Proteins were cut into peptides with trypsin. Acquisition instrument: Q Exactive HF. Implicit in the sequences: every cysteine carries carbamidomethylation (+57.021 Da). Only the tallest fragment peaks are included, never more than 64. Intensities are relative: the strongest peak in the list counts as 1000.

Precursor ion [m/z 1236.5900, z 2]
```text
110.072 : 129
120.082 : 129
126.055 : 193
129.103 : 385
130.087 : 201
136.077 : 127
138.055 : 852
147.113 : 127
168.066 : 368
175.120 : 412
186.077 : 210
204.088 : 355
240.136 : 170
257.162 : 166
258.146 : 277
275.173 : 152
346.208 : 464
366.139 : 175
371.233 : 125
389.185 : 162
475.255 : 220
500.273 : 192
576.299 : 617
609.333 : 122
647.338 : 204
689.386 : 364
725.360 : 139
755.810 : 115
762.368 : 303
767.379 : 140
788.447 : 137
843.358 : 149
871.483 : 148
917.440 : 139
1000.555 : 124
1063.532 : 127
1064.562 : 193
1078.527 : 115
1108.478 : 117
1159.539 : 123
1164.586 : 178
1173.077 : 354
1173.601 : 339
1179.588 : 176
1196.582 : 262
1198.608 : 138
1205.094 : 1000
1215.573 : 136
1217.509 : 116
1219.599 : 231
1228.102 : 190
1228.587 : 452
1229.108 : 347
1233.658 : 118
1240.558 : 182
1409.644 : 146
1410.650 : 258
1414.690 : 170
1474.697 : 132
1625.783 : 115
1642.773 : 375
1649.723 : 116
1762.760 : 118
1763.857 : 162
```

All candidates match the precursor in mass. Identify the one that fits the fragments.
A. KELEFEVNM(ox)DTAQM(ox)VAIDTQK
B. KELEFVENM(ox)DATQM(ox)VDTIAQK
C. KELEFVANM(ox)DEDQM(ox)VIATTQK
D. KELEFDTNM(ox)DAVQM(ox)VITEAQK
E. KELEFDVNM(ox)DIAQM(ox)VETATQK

Candidate D: KELEFDTNM(ox)DAVQM(ox)VITEAQK.

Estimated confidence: 0.99
Explained peaks:
147.113  y1
275.173  y2
346.208  y3
475.255  y4
576.299  y5
689.386  y6
788.447  y7
1063.532  y9
1233.658  y11
258.146  b2
371.233  b3
500.273  b4
647.338  b5
762.368  b6
1409.644  b12
129.103  y1-H2O
130.087  y1-NH3
257.162  y2-H2O
240.136  b2-H2O
120.082  Imm-F